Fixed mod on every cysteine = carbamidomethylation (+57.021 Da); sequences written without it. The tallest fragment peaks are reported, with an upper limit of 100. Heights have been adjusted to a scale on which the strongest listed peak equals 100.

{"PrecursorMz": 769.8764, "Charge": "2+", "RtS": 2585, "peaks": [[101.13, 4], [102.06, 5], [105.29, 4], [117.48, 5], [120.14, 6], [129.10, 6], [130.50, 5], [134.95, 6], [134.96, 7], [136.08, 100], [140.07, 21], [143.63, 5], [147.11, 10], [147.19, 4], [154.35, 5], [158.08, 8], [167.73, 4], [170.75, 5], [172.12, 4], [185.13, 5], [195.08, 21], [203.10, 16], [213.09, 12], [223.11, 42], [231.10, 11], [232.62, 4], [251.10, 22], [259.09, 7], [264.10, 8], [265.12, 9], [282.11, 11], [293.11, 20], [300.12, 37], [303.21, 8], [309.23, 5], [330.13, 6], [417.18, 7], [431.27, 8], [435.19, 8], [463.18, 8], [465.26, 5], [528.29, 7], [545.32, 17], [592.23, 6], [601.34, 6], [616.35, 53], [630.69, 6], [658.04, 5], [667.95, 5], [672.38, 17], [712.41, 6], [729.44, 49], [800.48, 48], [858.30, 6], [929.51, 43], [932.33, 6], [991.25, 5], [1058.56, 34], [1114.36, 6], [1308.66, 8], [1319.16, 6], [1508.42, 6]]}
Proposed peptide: ETSYEEALANQRK, 0.99
PTMs: none
Elemental formula: C64H103N19O25
Mass error: +0.6 ppm
Backbone bonds with an ion: 10 of 12
Protein match: Ribosome-binding protein 1 (Rrbp1, Q99PL5)
Taxon: Mus musculus
Order not fixed by the main ion series: E1-T2, S3-Y4
Fragment assignments: 147.11: y1, 303.21: y2, 431.27: y3, 545.32: y4, 616.35: y5, 729.44: y6, 800.48: y7, 929.51: y8, 465.26: y8^2, 1058.56: y9, 1308.66: y11, 231.10: b2, 129.10: y1-18, 528.29: y4-17, 712.41: y6-17, 213.09: b2-18, 300.12: b3-18, 463.18: b4-18, 592.23: b5-18, 102.06: a1, 203.10: a2, 185.13: internal-AL, 223.11: internal-SY-28, 251.10: internal-SY, 259.09: internal-EE, 265.12: internal-YE-28, 293.11: internal-YE, 330.13: internal-EEA, 136.08: immonium Y

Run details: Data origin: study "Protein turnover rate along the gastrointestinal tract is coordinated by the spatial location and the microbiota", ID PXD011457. Origin (species): Mus musculus. Proteolysis: trypsin. Acquired with HCD fragmentation.